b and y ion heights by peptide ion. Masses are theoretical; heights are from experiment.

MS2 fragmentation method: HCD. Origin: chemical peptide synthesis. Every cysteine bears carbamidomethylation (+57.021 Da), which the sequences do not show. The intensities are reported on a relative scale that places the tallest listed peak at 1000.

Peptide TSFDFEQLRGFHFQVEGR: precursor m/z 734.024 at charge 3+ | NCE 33
[
175.119(139) [y1]
189.087(371) [b2]
232.140(321) [y2]
336.155(15) [b3]
361.183(62) [y3]
436.722(71) [y7++]
451.182(90) [b4]
460.251(121) [y4]
538.767(17) [y9++]
588.310(209) [y5]
616.818(118) [y10++]
673.360(136) [y11++]
733.347(51) [b12++]
735.378(359) [y6]
737.389(334) [y12++]
801.910(438) [y13++]
806.881(17) [b13++]
870.910(37) [b14++]
872.437(113) [y7]
875.445(1000) [y14++]
932.958(1000) [y15++]
1006.492(924) [y16++]
1019.506(35) [y8]
1050.008(361) [y17++]
1076.527(108) [y9]
1181.559(19) [b10]
1328.627(68) [b11]
]

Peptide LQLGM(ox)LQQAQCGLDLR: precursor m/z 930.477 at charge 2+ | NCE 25
[
175.119(199) [y1]
242.150(662) [b2]
288.203(530) [y2]
355.234(210) [b3]
403.230(342) [y3]
412.255(68) [b4]
516.314(55) [y4]
559.291(244) [b5]
573.336(318) [y5]
594.793(9) [y10++]
651.335(25) [y11++]
672.375(200) [b6]
724.853(44) [y12++]
733.366(483) [y6]
753.364(147) [y13++]
800.433(202) [b7]
809.906(1000) [y14++]
861.425(435) [y7]
873.935(112) [y15++]
928.492(169) [b8]
932.462(647) [y8]
999.529(164) [b9]
1060.520(593) [y9]
1127.588(125) [b10]
1188.579(553) [y10]
1287.618(80) [b11]
1301.663(341) [y11]
1344.640(25) [b12]
1448.698(117) [y12]
1457.724(80) [b13]
1505.720(389) [y13]
1572.751(112) [b14]
1618.804(260) [y14]
1685.835(41) [b15]
]

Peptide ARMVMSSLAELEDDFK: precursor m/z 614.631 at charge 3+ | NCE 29
[
147.113(130) [y1]
294.181(323) [y2]
359.186(48) [b3]
382.183(33) [b7++]
409.208(114) [y3]
438.725(84) [b8++]
458.254(97) [b4]
474.244(35) [b9++]
524.235(229) [y4]
589.295(171) [b5]
653.278(541) [y5]
676.327(94) [b6]
763.359(1000) [b7]
766.362(764) [y6]
876.443(583) [b8]
895.404(594) [y7]
947.480(246) [b9]
966.441(756) [y8]
1076.523(309) [b10]
1079.526(38) [y9]
]

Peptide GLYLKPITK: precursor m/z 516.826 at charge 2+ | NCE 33
[
147.113(223) [y1]
171.113(179) [b2]
248.160(273) [y2]
293.700(9) [y5++]
334.176(390) [b3]
350.242(31) [y6++]
361.245(32) [y3]
431.773(581) [y7++]
447.260(70) [b4]
458.297(1000) [y4]
488.315(68) [y8++]
575.355(20) [b5]
586.392(577) [y5]
672.408(32) [b6]
699.476(557) [y6]
785.492(67) [b7]
862.540(558) [y7]
886.540(30) [b8]
]

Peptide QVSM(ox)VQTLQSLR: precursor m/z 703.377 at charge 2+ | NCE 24
[
175.119(179) [y1]
228.134(446) [b2]
288.203(107) [y2]
315.166(56) [b3]
375.235(478) [y3]
462.202(135) [b4]
472.780(14) [y8++]
503.294(503) [y4]
546.298(88) [y9++]
561.270(185) [b5]
589.814(335) [y10++]
616.378(307) [y5]
639.348(75) [y11++]
689.329(79) [b6]
717.425(708) [y6]
790.376(31) [b7]
845.484(1000) [y7]
903.460(51) [b8]
944.552(465) [y8]
1031.519(63) [b9]
1091.588(120) [y9]
1178.620(916) [y10]
1231.635(13) [b11]
1277.688(25) [y11]
]

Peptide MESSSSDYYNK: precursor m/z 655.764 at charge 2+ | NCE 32
[
147.113(71) [y1]
261.090(844) [b2]
261.156(289) [y2]
348.122(155) [b3]
424.219(276) [y3]
435.154(21) [b4]
482.206(5) [y8++]
522.186(24) [b5]
525.722(5) [y9++]
587.282(244) [y4]
609.218(48) [b6]
702.309(107) [y5]
724.245(16) [b7]
789.341(199) [y6]
876.373(253) [y7]
887.309(12) [b8]
963.405(245) [y8]
1050.438(1000) [y9]
1179.480(214) [y10]
]